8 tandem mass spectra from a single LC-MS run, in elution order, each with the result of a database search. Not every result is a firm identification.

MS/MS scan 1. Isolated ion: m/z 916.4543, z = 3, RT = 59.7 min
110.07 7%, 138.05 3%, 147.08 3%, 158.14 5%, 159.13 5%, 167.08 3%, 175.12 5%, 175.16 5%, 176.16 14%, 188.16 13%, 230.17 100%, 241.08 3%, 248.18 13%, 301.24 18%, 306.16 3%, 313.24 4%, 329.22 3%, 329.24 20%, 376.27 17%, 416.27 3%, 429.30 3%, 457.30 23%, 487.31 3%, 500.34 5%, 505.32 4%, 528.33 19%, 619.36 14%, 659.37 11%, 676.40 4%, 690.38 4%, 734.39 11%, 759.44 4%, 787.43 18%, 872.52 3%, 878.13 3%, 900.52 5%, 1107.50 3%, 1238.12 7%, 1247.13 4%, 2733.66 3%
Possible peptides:
1) [TMT6plex]-VQAMQISS[Phospho]EK[TMT6plex]EEDDNEK[TMT6plex] 50%
2) [TMT6plex]-VQAMQIS[Phospho]SEK[TMT6plex]EEDDNEK[TMT6plex] 50%
Too few site-determining ions to place the modification firmly.
Annotated peaks (best match):
110.07 7% [unassigned], 138.05 3% [unassigned], 147.08 3% [unassigned], 158.14 5% [unassigned], 159.13 5% [unassigned], 167.08 3% [unassigned], 175.12 5% [unassigned], 175.16 5% [unassigned], 176.16 14% [unassigned], 188.16 13% [unassigned], 230.17 100% [cleaved tag], 241.08 3% [unassigned], 248.18 13% [unassigned], 301.24 18% [a1], 306.16 3% [unassigned], 313.24 4% [unassigned], 329.22 3% [unassigned], 329.24 20% [b1], 376.27 17% [y1], 416.27 3% [unassigned], 429.30 3% [a2], 457.30 23% [b2], 487.31 3% [y2-H2O], 500.34 5% [a3], 505.32 4% [y2], 528.33 19% [b3], 619.36 14% [y3], 659.37 11% [b4], 676.40 4% [unassigned], 690.38 4% [unassigned], 734.39 11% [y4], 759.44 4% [a5], 787.43 18% [b5], 872.52 3% [a6], 878.13 3% [unassigned], 900.52 5% [b6], 1107.50 3% [y7], 1238.12 7% [unassigned], 1247.13 4% [unassigned], 2733.66 3% [unassigned]

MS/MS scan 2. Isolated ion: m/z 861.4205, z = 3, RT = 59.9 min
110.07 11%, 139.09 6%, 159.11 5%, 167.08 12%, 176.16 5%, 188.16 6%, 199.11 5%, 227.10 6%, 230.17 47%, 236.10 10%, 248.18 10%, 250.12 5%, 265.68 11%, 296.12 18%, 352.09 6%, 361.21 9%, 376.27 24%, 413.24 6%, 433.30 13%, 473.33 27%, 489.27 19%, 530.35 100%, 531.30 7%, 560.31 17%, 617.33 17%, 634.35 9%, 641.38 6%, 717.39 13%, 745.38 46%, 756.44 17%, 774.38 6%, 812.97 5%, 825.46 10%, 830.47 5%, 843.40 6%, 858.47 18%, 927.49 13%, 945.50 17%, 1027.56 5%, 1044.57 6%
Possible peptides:
1) [TMT6plex]-MQAGQISVQSSEPSS[Phospho]PEPGK[TMT6plex] 65%
2) [TMT6plex]-MQAGQISVQSS[Phospho]EPSSPEPGK[TMT6plex] 15%
3) [TMT6plex]-MQAGQISVQS[Phospho]SEPSSPEPGK[TMT6plex] 15%
Too few site-determining ions to place the modification firmly.
Annotated peaks (best match):
110.07 11% [unassigned], 139.09 6% [unassigned], 159.11 5% [unassigned], 167.08 12% [unassigned], 176.16 5% [unassigned], 188.16 6% [unassigned], 199.11 5% [internal EP-CO], 227.10 6% [internal EP], 230.17 47% [cleaved tag], 236.10 10% [unassigned], 248.18 10% [unassigned], 250.12 5% [unassigned], 265.68 11% [y3^2], 296.12 18% [unassigned], 352.09 6% [internal PSS[Phospho]], 361.21 9% [b1], 376.27 24% [y1], 413.24 6% [y6-H3PO4^2], 433.30 13% [y2], 473.33 27% [unassigned], 489.27 19% [b2], 530.35 100% [y3], 531.30 7% [unassigned], 560.31 17% [b3], 617.33 17% [b4], 634.35 9% [unassigned], 641.38 6% [y4-H2O], 717.39 13% [a5], 745.38 46% [b5], 756.44 17% [y5], 774.38 6% [unassigned], 812.97 5% [unassigned], 825.46 10% [y6-H3PO4], 830.47 5% [a6], 843.40 6% [unassigned], 858.47 18% [b6], 927.49 13% [b7-H2O], 945.50 17% [b7], 1027.56 5% [unassigned], 1044.57 6% [b8]

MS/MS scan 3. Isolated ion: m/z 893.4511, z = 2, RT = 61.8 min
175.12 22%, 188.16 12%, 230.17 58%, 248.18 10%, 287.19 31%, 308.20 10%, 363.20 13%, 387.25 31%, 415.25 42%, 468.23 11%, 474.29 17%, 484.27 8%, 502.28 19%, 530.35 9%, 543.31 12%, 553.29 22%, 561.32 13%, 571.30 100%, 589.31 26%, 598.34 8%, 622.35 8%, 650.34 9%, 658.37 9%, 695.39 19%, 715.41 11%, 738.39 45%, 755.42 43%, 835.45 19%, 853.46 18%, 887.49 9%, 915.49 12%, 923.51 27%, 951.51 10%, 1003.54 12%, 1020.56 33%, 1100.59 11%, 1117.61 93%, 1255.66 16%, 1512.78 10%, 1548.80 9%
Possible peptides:
1) [TMT6plex]-GQSS[Phospho]PPPAPPIC[Carbamidomethyl]LR 99%
Modifications: a TMT 6/10/11-plex tag on the N-terminus, phosphorylation on S4 and carbamidomethylation on C12 | Monoisotopic mass: 1784.8847 Da | Backbone bonds with an ion: 10 of 13
Annotated peaks:
175.12 22% [y1], 188.16 12% [unassigned], 230.17 58% [cleaved tag], 248.18 10% [unassigned], 287.19 31% [b1], 308.20 10% [internal PPI], 363.20 13% [internal PPPA], 387.25 31% [a2], 415.25 42% [b2], 468.23 11% [internal PPIC[Carbamidomethyl]], 474.29 17% [a3], 484.27 8% [b3-H2O], 502.28 19% [b3], 530.35 9% [unassigned], 543.31 12% [y4-H2O], 553.29 22% [unassigned], 561.32 13% [y4], 571.30 100% [b4-H3PO4], 589.31 26% [unassigned], 598.34 8% [unassigned], 622.35 8% [unassigned], 650.34 9% [unassigned], 658.37 9% [y5], 695.39 19% [unassigned], 715.41 11% [unassigned], 738.39 45% [y6-NH3], 755.42 43% [y6], 835.45 19% [unassigned], 853.46 18% [unassigned], 887.49 9% [unassigned], 915.49 12% [unassigned], 923.51 27% [y8], 951.51 10% [unassigned], 1003.54 12% [y9-NH3], 1020.56 33% [y9], 1100.59 11% [y10-NH3], 1117.61 93% [y10], 1255.66 16% [unassigned], 1512.78 10% [unassigned], 1548.80 9% [unassigned]

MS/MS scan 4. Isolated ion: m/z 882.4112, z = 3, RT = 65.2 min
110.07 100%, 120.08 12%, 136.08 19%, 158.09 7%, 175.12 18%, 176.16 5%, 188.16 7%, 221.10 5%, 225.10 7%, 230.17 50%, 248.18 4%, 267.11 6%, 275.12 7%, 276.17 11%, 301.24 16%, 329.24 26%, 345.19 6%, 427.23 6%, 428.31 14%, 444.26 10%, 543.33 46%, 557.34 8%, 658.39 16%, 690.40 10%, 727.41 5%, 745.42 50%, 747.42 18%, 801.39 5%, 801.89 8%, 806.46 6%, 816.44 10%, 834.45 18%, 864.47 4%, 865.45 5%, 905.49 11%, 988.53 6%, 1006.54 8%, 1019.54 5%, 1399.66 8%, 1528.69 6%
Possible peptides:
1) [TMT6plex]-VVDFGSATYDDEHHSTLVS[Phospho]TR 90%
2) [TMT6plex]-VVDFGSATYDDEHHSTLVST[Phospho]R 10%
Too few site-determining ions to place the modification firmly.
Modifications: a TMT 6/10/11-plex tag on the N-terminus and phosphorylation on S19 | Monoisotopic mass: 2644.2009 Da | Backbone bonds with an ion: 12 of 20 | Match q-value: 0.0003
Annotated peaks (best match):
110.07 100% [imm H], 120.08 12% [imm F], 136.08 19% [imm Y], 158.09 7% [y1-NH3], 175.12 18% [y1], 176.16 5% [unassigned], 188.16 7% [unassigned], 221.10 5% [unassigned], 225.10 7% [internal HS], 230.17 50% [cleaved tag], 248.18 4% [unassigned], 267.11 6% [internal EH], 275.12 7% [internal HH], 276.17 11% [y2], 301.24 16% [a1], 329.24 26% [b1], 345.19 6% [y3-H3PO4], 427.23 6% [unassigned], 428.31 14% [b2], 444.26 10% [y4-H3PO4], 543.33 46% [b3], 557.34 8% [y5-H3PO4], 658.39 16% [y6-H3PO4], 690.40 10% [b4], 727.41 5% [unassigned], 745.42 50% [y7-H3PO4], 747.42 18% [b5], 801.39 5% [unassigned], 801.89 8% [unassigned], 806.46 6% [a6], 816.44 10% [b6-H2O], 834.45 18% [b6], 864.47 4% [unassigned], 865.45 5% [unassigned], 905.49 11% [b7], 988.53 6% [b8-H2O], 1006.54 8% [b8], 1019.54 5% [y9-H3PO4], 1399.66 8% [b11], 1528.69 6% [b12]

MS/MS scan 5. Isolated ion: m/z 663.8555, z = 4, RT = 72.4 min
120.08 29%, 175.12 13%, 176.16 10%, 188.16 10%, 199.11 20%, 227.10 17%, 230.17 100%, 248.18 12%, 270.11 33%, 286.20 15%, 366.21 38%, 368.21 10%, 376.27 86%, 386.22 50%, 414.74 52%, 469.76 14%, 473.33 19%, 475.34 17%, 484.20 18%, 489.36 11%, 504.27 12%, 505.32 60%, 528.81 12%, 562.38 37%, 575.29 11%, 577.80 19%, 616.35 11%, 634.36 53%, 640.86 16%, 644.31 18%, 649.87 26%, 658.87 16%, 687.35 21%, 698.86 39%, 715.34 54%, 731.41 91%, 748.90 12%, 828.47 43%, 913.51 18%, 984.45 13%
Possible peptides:
1) [TMT6plex]-SS[Phospho]PK[TMT6plex]SEIEVISEPPEEK[TMT6plex] 60%
2) [TMT6plex]-S[Phospho]SPK[TMT6plex]SEIEVISEPPEEK[TMT6plex] 35%
Too few site-determining ions to place the modification firmly.
Annotated peaks (best match):
120.08 29% [unassigned], 175.12 13% [unassigned], 176.16 10% [unassigned], 188.16 10% [unassigned], 199.11 20% [internal EP-CO], 227.10 17% [internal EP], 230.17 100% [cleaved tag], 248.18 12% [unassigned], 270.11 33% [unassigned], 286.20 15% [unassigned], 366.21 38% [y4^2], 368.21 10% [unassigned], 376.27 86% [y1], 386.22 50% [b2-H3PO4], 414.74 52% [y5^2], 469.76 14% [b4^2], 473.33 19% [unassigned], 475.34 17% [unassigned], 484.20 18% [b2], 489.36 11% [unassigned], 504.27 12% [b5-H2O^2], 505.32 60% [y2], 528.81 12% [b6-H3PO4^2], 562.38 37% [unassigned], 575.29 11% [unassigned], 577.80 19% [b6^2], 616.35 11% [y3-H2O], 634.36 53% [y3], 640.86 16% [unassigned], 644.31 18% [unassigned], 649.87 26% [b8-H3PO4^2], 658.87 16% [unassigned], 687.35 21% [unassigned], 698.86 39% [b8^2], 715.34 54% [unassigned], 731.41 91% [y4], 748.90 12% [unassigned], 828.47 43% [y5], 913.51 18% [internal PK[TMT6plex]SEIE], 984.45 13% [unassigned]

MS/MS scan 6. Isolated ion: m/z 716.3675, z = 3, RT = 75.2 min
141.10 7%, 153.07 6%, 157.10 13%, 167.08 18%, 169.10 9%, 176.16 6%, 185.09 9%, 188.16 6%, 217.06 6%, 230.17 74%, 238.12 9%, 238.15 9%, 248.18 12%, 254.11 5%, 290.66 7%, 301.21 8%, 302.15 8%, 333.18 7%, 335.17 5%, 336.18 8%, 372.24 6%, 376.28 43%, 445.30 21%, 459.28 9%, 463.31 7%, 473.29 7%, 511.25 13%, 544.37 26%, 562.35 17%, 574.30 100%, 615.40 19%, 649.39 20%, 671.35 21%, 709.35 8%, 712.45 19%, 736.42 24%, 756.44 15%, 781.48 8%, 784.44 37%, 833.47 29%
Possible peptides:
1) [TMT6plex]-AASDPLLSSVS[Phospho]PAVS[Phospho]K[TMT6plex] 55%
2) [TMT6plex]-AASDPLLS[Phospho]SVSPAVS[Phospho]K[TMT6plex] 25%
3) [TMT6plex]-AASDPLLSS[Phospho]VSPAVS[Phospho]K[TMT6plex] 20%
Too few site-determining ions to place the modification firmly.
Annotated peaks (best match):
141.10 7% [internal PA-CO], 153.07 6% [unassigned], 157.10 13% [unassigned], 167.08 18% [unassigned], 169.10 9% [internal PA], 176.16 6% [unassigned], 185.09 9% [unassigned], 188.16 6% [unassigned], 217.06 6% [unassigned], 230.17 74% [cleaved tag], 238.12 9% [unassigned], 238.15 9% [unassigned], 248.18 12% [unassigned], 254.11 5% [unassigned], 290.66 7% [unassigned], 301.21 8% [b1], 302.15 8% [unassigned], 333.18 7% [unassigned], 335.17 5% [unassigned], 336.18 8% [unassigned], 372.24 6% [b2], 376.28 43% [y1], 445.30 21% [y2-H3PO4], 459.28 9% [b3], 463.31 7% [unassigned], 473.29 7% [unassigned], 511.25 13% [unassigned], 544.37 26% [y3-H3PO4], 562.35 17% [unassigned], 574.30 100% [b4], 615.40 19% [y4-H3PO4], 649.39 20% [unassigned], 671.35 21% [b5], 709.35 8% [unassigned], 712.45 19% [y5-H3PO4], 736.42 24% [unassigned], 756.44 15% [a6], 781.48 8% [unassigned], 784.44 37% [b6], 833.47 29% [unassigned]

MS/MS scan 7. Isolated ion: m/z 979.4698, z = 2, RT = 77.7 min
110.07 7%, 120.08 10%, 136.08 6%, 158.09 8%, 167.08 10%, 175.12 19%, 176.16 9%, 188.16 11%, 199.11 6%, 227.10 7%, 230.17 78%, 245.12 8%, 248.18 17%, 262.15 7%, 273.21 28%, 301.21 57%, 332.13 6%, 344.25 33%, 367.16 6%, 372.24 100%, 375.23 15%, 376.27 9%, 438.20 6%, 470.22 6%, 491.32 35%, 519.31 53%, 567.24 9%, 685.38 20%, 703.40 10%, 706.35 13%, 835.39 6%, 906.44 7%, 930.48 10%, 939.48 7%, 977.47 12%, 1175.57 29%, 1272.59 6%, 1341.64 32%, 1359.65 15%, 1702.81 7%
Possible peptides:
1) [TMT6plex]-AAFPS[Phospho]PTAAEMAEISR 95%
2) [TMT6plex]-AAFPSPT[Phospho]AAEMAEISR 5%
Too few site-determining ions to place the modification firmly.
Modifications: a TMT 6/10/11-plex tag on the N-terminus and phosphorylation on S5 | Monoisotopic mass: 1956.9219 Da | Backbone bonds with an ion: 11 of 15 | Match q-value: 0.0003
Annotated peaks (best match):
110.07 7% [unassigned], 120.08 10% [imm F], 136.08 6% [unassigned], 158.09 8% [y1-NH3], 167.08 10% [unassigned], 175.12 19% [y1], 176.16 9% [unassigned], 188.16 11% [unassigned], 199.11 6% [internal PT], 227.10 7% [unassigned], 230.17 78% [cleaved tag], 245.12 8% [y2-NH3], 248.18 17% [unassigned], 262.15 7% [y2], 273.21 28% [a1], 301.21 57% [b1], 332.13 6% [internal AEM], 344.25 33% [a2], 367.16 6% [unassigned], 372.24 100% [b2], 375.23 15% [y3], 376.27 9% [unassigned], 438.20 6% [unassigned], 470.22 6% [internal PTAAE], 491.32 35% [a3], 519.31 53% [b3], 567.24 9% [unassigned], 685.38 20% [b5-H3PO4], 703.40 10% [unassigned], 706.35 13% [y6], 835.39 6% [y7], 906.44 7% [y8], 930.48 10% [parent-H3PO4^2], 939.48 7% [unassigned], 977.47 12% [y9], 1175.57 29% [y11], 1272.59 6% [unassigned], 1341.64 32% [y13-H3PO4], 1359.65 15% [unassigned], 1702.81 7% [unassigned]

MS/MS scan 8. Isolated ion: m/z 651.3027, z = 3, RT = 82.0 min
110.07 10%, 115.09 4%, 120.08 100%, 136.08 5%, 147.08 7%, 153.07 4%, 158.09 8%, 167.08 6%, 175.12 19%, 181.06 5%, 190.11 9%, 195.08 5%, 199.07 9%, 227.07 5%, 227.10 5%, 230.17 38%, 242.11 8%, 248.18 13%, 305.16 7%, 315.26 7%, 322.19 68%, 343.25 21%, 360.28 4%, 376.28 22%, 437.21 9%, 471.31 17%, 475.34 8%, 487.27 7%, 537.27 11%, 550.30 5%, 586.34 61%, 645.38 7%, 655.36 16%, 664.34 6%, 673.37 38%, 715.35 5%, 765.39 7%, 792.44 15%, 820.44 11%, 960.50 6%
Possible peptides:
1) [TMT6plex]-LQDSFAS[Phospho]ETNLDFR 95%
Modifications: a TMT 6/10/11-plex tag on the N-terminus and phosphorylation on S7 | Monoisotopic mass: 1950.8927 Da | Backbone bonds with an ion: 11 of 13 | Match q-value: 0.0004
Annotated peaks:
110.07 10% [unassigned], 115.09 4% [unassigned], 120.08 100% [imm F], 136.08 5% [unassigned], 147.08 7% [unassigned], 153.07 4% [unassigned], 158.09 8% [y1-NH3], 167.08 6% [unassigned], 175.12 19% [y1], 181.06 5% [unassigned], 190.11 9% [unassigned], 195.08 5% [unassigned], 199.07 9% [unassigned], 227.07 5% [unassigned], 227.10 5% [unassigned], 230.17 38% [cleaved tag], 242.11 8% [unassigned], 248.18 13% [unassigned], 305.16 7% [y2-NH3], 315.26 7% [a1], 322.19 68% [y2], 343.25 21% [b1], 360.28 4% [unassigned], 376.28 22% [unassigned], 437.21 9% [y3], 471.31 17% [b2], 475.34 8% [unassigned], 487.27 7% [unassigned], 537.27 11% [unassigned], 550.30 5% [y4], 586.34 61% [b3], 645.38 7% [a4], 655.36 16% [b4-H2O], 664.34 6% [y5], 673.37 38% [b4], 715.35 5% [unassigned], 765.39 7% [y6], 792.44 15% [a5], 820.44 11% [b5], 960.50 6% [b7-H3PO4]

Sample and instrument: Sampled organism(s): Homo sapiens. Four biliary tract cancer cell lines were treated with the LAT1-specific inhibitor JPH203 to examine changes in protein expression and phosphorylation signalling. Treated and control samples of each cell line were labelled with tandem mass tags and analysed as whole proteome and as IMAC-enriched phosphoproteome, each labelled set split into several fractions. Experimental condition: strain: KKU-100; material: biliary tract cancer cells; extract: IMAC phosphopeptide enrichment. Digestion was done with trypsin. Acquired on Q Exactive.